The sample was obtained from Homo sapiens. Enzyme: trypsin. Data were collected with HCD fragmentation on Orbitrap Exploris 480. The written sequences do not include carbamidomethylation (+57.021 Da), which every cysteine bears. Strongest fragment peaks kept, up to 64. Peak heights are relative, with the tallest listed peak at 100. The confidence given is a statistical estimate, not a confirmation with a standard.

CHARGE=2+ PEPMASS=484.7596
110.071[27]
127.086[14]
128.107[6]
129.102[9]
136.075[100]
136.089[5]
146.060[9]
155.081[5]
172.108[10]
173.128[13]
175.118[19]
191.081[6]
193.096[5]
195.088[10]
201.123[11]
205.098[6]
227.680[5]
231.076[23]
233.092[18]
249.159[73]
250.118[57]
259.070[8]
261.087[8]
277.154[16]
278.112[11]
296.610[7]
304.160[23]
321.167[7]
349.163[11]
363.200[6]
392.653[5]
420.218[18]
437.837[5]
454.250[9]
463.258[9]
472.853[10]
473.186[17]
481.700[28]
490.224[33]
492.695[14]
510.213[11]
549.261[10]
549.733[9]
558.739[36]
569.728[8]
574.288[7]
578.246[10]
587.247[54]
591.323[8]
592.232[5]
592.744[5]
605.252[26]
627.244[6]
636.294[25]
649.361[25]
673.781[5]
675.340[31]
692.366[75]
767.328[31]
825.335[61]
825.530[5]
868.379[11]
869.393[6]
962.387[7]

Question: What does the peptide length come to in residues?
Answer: Peptide length = 8 residues.

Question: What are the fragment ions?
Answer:
175.118  y1 +R
420.218  y4 +SGT
591.323  y5 +K[+43.0058]
692.366  y6 +T
277.154  b2 +YI
574.288  y5-17
675.340  b6-18
249.159  a2
136.075  Y immonium

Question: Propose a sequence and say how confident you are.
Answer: YITK[+43.0058]SGTR (0.90)

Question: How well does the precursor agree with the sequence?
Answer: Theoretical m/z = 484.7616, thus error = -4.2 ppm.

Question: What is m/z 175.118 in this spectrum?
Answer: Ion y1 is the peak at m/z 175.118: the last residue (R), charge 1+.

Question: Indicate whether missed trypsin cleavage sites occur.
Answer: No, none.

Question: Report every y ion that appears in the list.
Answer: y1, y4, y5 and y6.